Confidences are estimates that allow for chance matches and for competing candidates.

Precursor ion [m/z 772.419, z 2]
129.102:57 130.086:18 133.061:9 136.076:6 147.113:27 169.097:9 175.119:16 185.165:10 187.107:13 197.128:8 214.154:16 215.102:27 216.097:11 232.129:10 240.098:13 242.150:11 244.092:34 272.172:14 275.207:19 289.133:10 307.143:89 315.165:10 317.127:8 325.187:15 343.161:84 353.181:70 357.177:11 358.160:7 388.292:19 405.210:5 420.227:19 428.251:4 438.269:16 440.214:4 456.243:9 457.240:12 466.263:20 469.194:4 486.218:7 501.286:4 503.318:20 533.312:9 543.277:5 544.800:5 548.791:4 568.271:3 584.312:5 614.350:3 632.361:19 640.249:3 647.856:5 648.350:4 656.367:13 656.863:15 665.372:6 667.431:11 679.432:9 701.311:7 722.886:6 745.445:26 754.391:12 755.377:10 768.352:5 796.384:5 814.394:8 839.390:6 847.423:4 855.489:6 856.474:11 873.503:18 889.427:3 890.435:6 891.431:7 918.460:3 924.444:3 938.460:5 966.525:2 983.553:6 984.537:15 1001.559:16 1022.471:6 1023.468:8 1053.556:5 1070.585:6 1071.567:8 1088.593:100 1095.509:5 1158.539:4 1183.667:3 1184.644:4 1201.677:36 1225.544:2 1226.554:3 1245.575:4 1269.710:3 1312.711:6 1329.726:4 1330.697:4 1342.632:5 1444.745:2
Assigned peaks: 147.113 -> y1 +K, 275.207 -> y2 +K, 388.292 -> y3 +L, 503.318 -> y4 +D, 632.361 -> y5 +E, 745.445 -> y6 +L, 873.503 -> y7 +Q, 1001.559 -> y8 +Q, 501.286 -> y8 2+, 1088.593 -> y9 +S, 544.800 -> y9 2+, 1201.677 -> y10 +L, 1329.726 -> y11 +Q, 665.372 -> y11 2+, 722.886 -> y12 2+ +D, 215.102 -> b2 +VD, 343.161 -> b3 +Q, 456.243 -> b4 +L, 543.277 -> b5 +S, 129.102 -> y1-H2O, 130.086 -> y1-NH3, 614.350 -> y5-H2O, 855.489 -> y7-H2O, 856.474 -> y7-NH3, 428.251 -> y7-H2O 2+, 983.553 -> y8-H2O, 984.537 -> y8-NH3, 1070.585 -> y9-H2O, 1071.567 -> y9-NH3, 1183.667 -> y10-H2O, 1184.644 -> y10-NH3, 1312.711 -> y11-NH3, 656.367 -> y11-H2O 2+, 656.863 -> y11-NH3 2+, 187.107 -> a2, 315.165 -> a3, 214.154 -> internal QL-CO, 216.097 -> internal SQ, 242.150 -> internal QL, 244.092 -> internal DQ, 357.177 -> internal DQL, 358.160 -> internal LED, 457.240 -> internal QLSQ, 486.218 -> internal QLED
Possible sequences:
- VDQLSQQLEDLKK	secure
Measured neutral mass: 1542.823 Da | Stretches of unproven order: none

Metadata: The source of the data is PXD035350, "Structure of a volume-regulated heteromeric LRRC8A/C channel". Species in the dataset: Homo sapiens and Mus musculus. The proteins underwent trypsin digestion. Instrument = Orbitrap Exploris 480.